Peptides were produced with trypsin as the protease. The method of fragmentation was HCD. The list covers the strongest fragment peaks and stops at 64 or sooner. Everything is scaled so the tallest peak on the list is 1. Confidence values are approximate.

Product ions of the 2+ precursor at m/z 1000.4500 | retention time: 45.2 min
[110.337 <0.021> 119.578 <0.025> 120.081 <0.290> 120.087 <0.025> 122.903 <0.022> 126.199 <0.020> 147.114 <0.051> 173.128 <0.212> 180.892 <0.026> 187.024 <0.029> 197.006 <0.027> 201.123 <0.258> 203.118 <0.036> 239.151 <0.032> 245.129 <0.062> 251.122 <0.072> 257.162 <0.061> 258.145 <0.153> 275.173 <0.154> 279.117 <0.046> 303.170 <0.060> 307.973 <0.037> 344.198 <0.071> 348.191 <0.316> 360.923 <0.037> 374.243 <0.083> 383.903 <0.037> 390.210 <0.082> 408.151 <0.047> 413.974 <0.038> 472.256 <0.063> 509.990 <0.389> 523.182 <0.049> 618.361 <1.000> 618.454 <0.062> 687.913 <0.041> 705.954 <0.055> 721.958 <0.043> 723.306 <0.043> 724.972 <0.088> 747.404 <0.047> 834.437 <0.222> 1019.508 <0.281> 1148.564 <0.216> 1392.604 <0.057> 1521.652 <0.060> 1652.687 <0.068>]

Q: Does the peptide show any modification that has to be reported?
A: Negative.

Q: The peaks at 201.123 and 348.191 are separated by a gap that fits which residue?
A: Spacing 147.068 -> phenylalanine (F), residue mass 147.068.

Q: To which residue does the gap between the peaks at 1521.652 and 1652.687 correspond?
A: Between the peaks lies a gap of 131.035, matching methionine (M), for which the residue mass is 131.040.

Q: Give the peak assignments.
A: y1 = 147.114, y2 = 275.173, y3 = 374.243, y5 = 618.361, y6 = 747.404, y7 = 834.437, y9 = 1019.508, y10 = 1148.564, y12 = 1392.604, y13 = 1521.652, y14 = 1652.687, b2 = 201.123, b3 = 348.191, b6 = 723.306, y2-H2O = 257.162, y2-NH3 = 258.145, a2 = 173.128, PF internal = 245.129, FM-CO internal = 251.122, FM internal = 279.117, PFV internal = 344.198, PFVQ internal = 472.256, FMED internal = 523.182, imm(F) = 120.081

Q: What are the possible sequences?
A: SLFMEDEEGQSEPFVQK - confident